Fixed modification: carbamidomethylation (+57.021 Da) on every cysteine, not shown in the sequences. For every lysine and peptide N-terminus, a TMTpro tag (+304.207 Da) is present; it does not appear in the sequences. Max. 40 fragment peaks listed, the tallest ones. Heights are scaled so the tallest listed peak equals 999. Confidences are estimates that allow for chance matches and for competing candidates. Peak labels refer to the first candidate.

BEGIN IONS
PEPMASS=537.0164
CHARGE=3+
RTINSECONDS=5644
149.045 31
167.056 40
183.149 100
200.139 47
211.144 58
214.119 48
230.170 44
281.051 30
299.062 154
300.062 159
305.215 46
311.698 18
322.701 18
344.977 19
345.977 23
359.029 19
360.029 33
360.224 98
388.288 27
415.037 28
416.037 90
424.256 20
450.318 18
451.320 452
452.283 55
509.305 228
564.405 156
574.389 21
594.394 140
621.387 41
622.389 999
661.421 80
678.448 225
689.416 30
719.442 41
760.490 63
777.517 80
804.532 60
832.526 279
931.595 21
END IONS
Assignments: 451.320 is y_1 +K, 564.405 is y_2 +L, 678.448 is y_3 +N, 777.517 is y_4 +V, 452.283 is b_1 +F, 509.305 is b_2 +G, 622.389 is b_3 +L, 719.442 is b_4 +P, 832.526 is b_5 +I, 931.595 is b_6 +V, 661.421 is y_3-NH3, 760.490 is y_4-NH3, 594.394 is a_3, 804.532 is a_5, 183.149 is int. LP-CO, 211.144 is int. LP, 214.119 is int. VN, 424.256 is int. PIVN, 305.215 is cleaved tag
First choice: FGLPIVNLK - secure, 99%
Formula: C65[13C]14H131N13[15N]4O17; Monoisotopic mass: 1608.0260 Da; Explained intensity: 76%; Bonds covered: 8 of 8; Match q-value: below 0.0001; Taxon: Mus musculus; Measured neutral mass: 1608.027 Da

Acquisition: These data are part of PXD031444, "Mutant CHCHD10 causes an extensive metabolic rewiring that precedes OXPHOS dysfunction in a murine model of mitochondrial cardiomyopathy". Sample source (organism): Mus musculus. enzyme=trypsin. Data were collected with HCD fragmentation on Orbitrap Fusion Lumos.